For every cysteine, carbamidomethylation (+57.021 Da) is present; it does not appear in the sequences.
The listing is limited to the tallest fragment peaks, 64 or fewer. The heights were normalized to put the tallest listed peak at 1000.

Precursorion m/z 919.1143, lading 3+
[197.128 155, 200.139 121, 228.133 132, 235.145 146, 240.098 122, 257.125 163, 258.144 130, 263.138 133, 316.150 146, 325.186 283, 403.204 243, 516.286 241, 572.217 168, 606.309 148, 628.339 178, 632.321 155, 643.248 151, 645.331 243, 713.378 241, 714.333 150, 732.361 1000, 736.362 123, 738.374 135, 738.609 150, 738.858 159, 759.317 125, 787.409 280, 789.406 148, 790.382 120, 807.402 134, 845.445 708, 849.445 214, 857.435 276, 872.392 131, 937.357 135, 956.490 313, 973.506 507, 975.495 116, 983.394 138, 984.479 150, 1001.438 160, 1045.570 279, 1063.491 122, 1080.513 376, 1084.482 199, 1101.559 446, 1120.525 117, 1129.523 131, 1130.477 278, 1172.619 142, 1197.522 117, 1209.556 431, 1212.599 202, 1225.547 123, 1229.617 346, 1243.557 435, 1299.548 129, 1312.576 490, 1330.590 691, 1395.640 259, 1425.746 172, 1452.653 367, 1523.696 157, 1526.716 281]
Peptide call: SSQDGFHLEELSPVQQQLSEINNR (high)
Theoretical neutral mass: 2754.3209 Da
Mass error: +0.1 ppm
Matched intensity: 58%
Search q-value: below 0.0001
Neutral mass: 2754.321 Da
Stretches of unproven order: S1-H7, N22-R24
What each peak is: 732.361 = y6 | 845.445 = y7 | 1330.590 = b12 | 973.506 = y8 | 1312.576 = b12-H2O | 1101.559 = y9 | 1243.557 = b11 | 1229.617 = y10 | 956.490 = y8-NH3 | 325.186 = internal PVQ | 1526.716 = b14 | 1130.477 = b10 | 403.204 = y3 | 645.331 = y5 | 516.286 = y4 | 713.378 = y12(2+) | 1212.599 = y10-NH3 | 1425.746 = y12 | 257.125 = internal QQ | 1001.438 = b9 | 197.128 = internal PV | 714.333 = b13(2+) | 606.309 = y10-H2O(2+) | 228.133 = internal VQ | 872.392 = b8 | 759.317 = b7 | 1225.547 = b11-H2O | 200.139 = internal VQ-CO | 1120.525 = b20(2+)
Likely co-fragmented peptide: SVEAGWECLQQEFQK [z=2] - 316.150 = b3 | 807.402 = y6 | 1080.513 = y8 | 1209.556 = y9 | 1395.640 = y10 | 1452.653 = y11 | 1523.696 = y12

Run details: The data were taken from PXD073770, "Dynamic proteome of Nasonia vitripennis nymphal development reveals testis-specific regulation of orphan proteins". Sampled organism(s): Nasonia vitripennis. The proteins underwent trypsin digestion. The instrument in this experiment was Q Exactive HF.